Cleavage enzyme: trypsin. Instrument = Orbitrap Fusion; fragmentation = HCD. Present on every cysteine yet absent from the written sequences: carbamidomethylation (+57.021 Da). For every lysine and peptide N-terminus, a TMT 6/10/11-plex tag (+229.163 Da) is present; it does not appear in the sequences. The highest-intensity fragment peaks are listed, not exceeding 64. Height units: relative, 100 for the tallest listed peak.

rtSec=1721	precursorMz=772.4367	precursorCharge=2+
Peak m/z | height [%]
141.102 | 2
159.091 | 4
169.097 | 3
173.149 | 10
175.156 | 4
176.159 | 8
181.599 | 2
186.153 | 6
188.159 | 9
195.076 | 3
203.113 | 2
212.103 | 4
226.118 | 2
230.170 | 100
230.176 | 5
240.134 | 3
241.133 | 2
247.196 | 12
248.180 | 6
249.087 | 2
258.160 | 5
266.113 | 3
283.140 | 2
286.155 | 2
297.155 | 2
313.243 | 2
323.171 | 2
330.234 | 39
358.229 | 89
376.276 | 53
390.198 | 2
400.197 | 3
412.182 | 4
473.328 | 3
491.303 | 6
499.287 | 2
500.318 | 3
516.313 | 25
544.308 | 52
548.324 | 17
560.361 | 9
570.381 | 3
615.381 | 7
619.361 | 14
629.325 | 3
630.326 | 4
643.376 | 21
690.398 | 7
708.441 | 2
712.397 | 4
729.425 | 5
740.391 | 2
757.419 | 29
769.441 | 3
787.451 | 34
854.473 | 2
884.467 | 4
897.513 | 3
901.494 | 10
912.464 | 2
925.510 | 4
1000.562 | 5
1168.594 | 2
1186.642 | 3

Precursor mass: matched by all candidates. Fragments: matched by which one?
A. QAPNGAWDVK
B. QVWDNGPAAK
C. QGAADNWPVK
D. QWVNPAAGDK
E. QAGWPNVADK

D. Matched b and y ions per candidate: 4 for A, 6 for B, 4 for C, 16 for D and 5 for E.

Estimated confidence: 99%
Peak assignments: 141.102 -> int. PA-CO, 159.091 -> Imm-W, 169.097 -> int. PA, 212.103 -> int. NP, 230.170 -> intact tag, 240.134 -> int. PAA, 258.160 -> int. WV-CO, 283.140 -> int. NPA, 286.155 -> int. WV, 297.155 -> int. PAAG, 330.234 -> a1, 358.229 -> b1, 376.276 -> y1, 400.197 -> int. WVN, 412.182 -> int. PAAGD, 491.303 -> y2, 516.313 -> a2, 544.308 -> b2, 548.324 -> y3, 615.381 -> a3, 619.361 -> y4, 643.376 -> b3, 690.398 -> y5, 729.425 -> a4, 740.391 -> b4-NH3, 757.419 -> b4, 769.441 -> y6-H2O, 787.451 -> y6, 854.473 -> b5, 884.467 -> y7-NH3, 897.513 -> a6, 901.494 -> y7, 925.510 -> b6, 1000.562 -> y8, 1168.594 -> b9, 1186.642 -> y9